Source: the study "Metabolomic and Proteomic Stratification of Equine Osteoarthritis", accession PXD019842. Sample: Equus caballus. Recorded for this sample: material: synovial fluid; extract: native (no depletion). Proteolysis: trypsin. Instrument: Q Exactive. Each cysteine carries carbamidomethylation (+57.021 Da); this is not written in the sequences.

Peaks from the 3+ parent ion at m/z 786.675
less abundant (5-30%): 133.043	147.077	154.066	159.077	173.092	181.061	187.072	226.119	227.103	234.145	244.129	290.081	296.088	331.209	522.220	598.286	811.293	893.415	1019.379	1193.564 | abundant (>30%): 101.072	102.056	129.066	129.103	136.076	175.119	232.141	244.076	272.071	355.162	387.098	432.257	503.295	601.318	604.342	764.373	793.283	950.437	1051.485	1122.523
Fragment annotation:
101.072: imm Q
102.056: a1
133.043: imm C(cam)
136.076: imm Y
159.077: TG internal
173.092: AT internal
175.119: y1
187.072: GE internal
227.103: PE internal
232.141: y2
244.129: KD internal
272.071: b2-H2O
290.081: b2
331.209: y3
355.162: PEQ internal
387.098: b3-H2O
432.257: y4
503.295: y5
522.220: DYKD internal
598.286: PEQAAT internal
604.342: y6
764.373: y7
793.283: b6-H2O
811.293: b6
893.415: y8
950.437: y9
1019.379: b8-H2O
1051.485: y10
1122.523: y11
1193.564: y12
Assignment: ECDYKDPEQAATGECTATVGR (99%)
Calculated mass: 2356.9900 Da; Intensity explained: 77%; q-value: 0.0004; Taxon: Equus caballus; Stretches of unproven order: E1-C2, D3-D6, P7-Q9